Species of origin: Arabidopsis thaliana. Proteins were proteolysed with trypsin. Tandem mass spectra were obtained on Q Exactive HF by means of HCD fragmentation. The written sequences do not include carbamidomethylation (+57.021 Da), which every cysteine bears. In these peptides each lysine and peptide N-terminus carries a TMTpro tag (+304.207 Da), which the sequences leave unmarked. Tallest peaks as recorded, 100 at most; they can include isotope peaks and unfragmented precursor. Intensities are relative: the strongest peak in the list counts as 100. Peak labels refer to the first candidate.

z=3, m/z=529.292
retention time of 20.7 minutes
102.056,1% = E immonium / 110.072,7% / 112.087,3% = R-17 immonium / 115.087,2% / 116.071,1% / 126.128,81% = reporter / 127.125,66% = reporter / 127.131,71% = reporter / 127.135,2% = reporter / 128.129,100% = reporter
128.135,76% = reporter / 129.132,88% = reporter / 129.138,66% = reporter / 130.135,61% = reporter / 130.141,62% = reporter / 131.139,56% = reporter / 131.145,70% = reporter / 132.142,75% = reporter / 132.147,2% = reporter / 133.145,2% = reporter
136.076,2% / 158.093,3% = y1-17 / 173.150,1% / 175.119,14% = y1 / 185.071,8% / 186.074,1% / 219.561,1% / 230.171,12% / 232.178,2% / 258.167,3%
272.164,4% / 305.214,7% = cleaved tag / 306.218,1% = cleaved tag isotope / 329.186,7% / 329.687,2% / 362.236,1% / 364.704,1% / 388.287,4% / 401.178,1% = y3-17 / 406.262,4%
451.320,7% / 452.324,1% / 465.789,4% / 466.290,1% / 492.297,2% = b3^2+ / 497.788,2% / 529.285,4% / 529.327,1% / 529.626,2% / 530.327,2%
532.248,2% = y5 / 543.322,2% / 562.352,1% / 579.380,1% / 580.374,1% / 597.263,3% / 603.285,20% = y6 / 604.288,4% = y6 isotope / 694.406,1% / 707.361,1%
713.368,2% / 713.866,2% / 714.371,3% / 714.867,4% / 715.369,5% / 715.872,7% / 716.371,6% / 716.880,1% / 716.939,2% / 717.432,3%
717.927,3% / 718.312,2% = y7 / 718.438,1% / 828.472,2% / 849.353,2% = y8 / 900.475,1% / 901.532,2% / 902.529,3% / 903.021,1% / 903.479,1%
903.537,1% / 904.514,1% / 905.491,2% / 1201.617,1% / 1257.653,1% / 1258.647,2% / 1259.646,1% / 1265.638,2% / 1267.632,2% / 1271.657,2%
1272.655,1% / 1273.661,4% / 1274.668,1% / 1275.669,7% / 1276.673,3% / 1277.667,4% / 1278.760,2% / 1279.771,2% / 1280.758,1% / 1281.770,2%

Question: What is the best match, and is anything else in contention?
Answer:
1) KMDAGGNER (confident, 99%)

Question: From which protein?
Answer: ADP-ribosylation factor GTPase-activating protein AGD7 (AGD7, O80925), residues 71 to 79.

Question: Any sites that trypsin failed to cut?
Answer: 1, located after K1.

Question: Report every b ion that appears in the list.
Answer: b3.